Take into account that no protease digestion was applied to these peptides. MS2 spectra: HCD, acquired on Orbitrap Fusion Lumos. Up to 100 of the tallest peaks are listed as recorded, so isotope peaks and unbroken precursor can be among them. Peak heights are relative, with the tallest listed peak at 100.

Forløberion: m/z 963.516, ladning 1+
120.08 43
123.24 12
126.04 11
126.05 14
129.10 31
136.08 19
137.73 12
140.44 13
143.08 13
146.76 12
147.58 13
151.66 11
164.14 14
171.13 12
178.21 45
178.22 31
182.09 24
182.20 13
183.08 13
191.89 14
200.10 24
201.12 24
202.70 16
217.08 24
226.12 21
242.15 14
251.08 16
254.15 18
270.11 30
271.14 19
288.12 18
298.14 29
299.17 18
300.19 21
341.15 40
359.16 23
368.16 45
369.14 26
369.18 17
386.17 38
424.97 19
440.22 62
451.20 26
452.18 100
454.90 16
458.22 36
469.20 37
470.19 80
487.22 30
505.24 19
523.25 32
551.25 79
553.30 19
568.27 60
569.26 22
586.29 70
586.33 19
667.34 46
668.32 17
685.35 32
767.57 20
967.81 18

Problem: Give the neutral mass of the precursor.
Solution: Evaluating 1 × (m/z − 1.00728) gives 962.509 Da.

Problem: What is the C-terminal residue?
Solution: Phenylalanine (F).

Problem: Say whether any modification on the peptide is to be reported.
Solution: No modifications to list.

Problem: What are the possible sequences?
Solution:
1. QAADTVVIF, probability 0.99

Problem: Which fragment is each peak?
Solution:
200.10 b2 +QA
271.14 b3 +A
386.17 b4 +D
487.22 b5 +T
586.29 b6 +V
685.35 b7 +V
368.16 b4-H2O
369.14 b4-NH3
469.20 b5-H2O
470.19 b5-NH3
568.27 b6-H2O
569.26 b6-NH3
667.34 b7-H2O
668.32 b7-NH3
270.11 int(ADT-H2O)
288.12 int(ADT)
300.19 int(TVV)
359.16 int(AADT)
120.08 imm(F)

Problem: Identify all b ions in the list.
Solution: b2, b3, b4, b5, b6 and b7.

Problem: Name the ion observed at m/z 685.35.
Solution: At m/z 685.35 the ion is b7, which denotes the first 7 residues (QAADTVV), charge 1+.